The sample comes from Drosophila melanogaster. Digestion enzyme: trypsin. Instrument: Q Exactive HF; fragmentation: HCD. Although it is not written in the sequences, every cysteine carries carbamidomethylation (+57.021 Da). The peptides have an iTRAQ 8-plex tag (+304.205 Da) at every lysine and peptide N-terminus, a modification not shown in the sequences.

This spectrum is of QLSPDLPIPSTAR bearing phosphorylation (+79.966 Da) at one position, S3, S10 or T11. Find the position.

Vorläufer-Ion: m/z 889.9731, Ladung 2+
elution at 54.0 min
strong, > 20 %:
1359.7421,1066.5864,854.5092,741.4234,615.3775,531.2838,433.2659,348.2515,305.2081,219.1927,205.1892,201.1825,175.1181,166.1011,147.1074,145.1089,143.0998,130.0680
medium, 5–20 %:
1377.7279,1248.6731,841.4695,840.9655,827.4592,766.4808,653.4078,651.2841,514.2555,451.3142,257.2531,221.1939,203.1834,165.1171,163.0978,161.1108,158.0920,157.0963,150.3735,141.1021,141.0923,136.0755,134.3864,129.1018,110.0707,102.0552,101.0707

With the modification at S3, the peptide reads QLS[Phospho]PDLPIPSTAR. The site that agrees with y(7) at 741.4234, y(8) at 854.5092 and y(10) at 1066.5864 is S3 and not S10. Ion evidence (y(7) at 741.4234, y(8) at 854.5092 and y(10) at 1066.5864) fits S3, not T11.

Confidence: 0.99
Peak assignments: 101.0707 is immonium Q | 158.0920 is y(1)-NH3 | 175.1181 is y(1) | 433.2659 is b(1) | 514.2555 is y(5)-NH3 | 531.2838 is y(5) | 615.3775 is b(3)-H3PO4 | 741.4234 is y(7) | 827.4592 is b(5)-H3PO4 | 854.5092 is y(8) | 1066.5864 is y(10)